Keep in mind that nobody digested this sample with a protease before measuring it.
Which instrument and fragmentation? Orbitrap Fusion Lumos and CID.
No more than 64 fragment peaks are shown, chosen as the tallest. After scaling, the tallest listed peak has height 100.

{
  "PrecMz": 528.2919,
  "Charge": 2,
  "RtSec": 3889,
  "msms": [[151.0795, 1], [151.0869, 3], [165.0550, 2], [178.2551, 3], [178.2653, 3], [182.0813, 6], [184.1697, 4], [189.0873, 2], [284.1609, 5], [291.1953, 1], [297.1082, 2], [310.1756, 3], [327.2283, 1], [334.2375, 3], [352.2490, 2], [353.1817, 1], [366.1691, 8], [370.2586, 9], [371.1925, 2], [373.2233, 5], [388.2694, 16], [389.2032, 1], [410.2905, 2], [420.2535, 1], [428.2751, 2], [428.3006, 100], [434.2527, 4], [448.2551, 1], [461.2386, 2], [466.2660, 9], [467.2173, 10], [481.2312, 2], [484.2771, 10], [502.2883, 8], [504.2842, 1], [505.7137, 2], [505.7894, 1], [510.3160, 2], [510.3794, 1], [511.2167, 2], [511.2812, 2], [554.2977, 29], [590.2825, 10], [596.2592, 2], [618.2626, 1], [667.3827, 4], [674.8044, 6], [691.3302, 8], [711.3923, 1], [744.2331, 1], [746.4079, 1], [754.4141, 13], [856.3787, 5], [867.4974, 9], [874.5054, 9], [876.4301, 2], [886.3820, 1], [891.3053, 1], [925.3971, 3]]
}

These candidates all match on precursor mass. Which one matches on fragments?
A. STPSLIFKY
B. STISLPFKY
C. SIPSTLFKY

B, i.e. STISLPFKY. Matching b and y ions: 7 for A, 12 for B and 4 for C.

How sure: high
Labelled peaks: y1 182.0813, b2 189.0873, b3-H2O 284.1609, y2 310.1756, b4-H2O 371.1925, PFK internal 373.2233, b4 389.2032, y7^2 434.2527, b5-H2O 484.2771, b5 502.2883, y4 554.2977, y5 667.3827, b7 746.4079, y6 754.4141, y7 867.4974, b8 874.5054
Probably mixed in: AEIFETSM(+15.99)L (2+, m/z 528.75): y3 366.1691, b4 461.2386, y4 467.2173, b5 590.2825, y5 596.2592, b6 691.3302, b8 925.3971